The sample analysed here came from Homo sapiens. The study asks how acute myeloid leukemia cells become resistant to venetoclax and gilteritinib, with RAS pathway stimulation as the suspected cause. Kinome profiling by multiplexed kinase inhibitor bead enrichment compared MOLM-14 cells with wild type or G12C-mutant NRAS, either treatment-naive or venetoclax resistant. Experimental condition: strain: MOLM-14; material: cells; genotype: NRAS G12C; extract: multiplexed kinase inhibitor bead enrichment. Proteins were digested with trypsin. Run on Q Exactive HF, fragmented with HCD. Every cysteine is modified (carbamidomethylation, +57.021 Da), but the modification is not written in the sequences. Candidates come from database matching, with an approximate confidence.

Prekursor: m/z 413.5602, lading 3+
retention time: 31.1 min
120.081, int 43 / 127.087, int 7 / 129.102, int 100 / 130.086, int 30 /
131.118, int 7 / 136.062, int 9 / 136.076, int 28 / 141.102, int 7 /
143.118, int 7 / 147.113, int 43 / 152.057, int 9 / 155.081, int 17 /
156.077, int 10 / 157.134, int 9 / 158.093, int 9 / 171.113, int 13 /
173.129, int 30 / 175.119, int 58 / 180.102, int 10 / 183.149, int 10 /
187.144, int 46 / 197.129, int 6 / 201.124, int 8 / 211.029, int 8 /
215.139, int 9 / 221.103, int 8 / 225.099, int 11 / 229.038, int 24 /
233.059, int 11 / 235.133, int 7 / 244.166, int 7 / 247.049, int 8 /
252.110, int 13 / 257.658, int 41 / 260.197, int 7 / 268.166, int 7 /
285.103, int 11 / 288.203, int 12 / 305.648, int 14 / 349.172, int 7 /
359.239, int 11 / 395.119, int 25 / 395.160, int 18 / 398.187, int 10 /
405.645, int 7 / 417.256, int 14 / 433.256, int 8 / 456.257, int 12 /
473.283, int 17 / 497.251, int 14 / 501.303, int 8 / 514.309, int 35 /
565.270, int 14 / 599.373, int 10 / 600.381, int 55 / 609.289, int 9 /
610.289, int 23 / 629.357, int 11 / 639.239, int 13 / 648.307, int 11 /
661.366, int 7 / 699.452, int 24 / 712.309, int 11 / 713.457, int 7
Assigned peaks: y1 = 175.119; y3 = 417.256; y4 = 514.309; y4++ = 257.658; b2 = 285.103; b3 = 398.187; b4 = 497.251; y1-NH3 = 158.093; b2-CH4SO = 221.103; b4-CH4SO = 433.256; b6-CH4SO = 661.366
Interpretation: HM[Oxidation]LVLDPNKR
Est. probability: 99%
Runners-up: none
Mods: oxidation on M2
Error: -1.1 ppm
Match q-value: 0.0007
Protein match: Serine/threonine-protein kinase SIK3 (SIK3, Q9Y2K2)
Protein's organism: Homo sapiens
Observed mass: 1237.659 Da
Order not shown by the fragments: H1-M2, L5-D6, N8-K9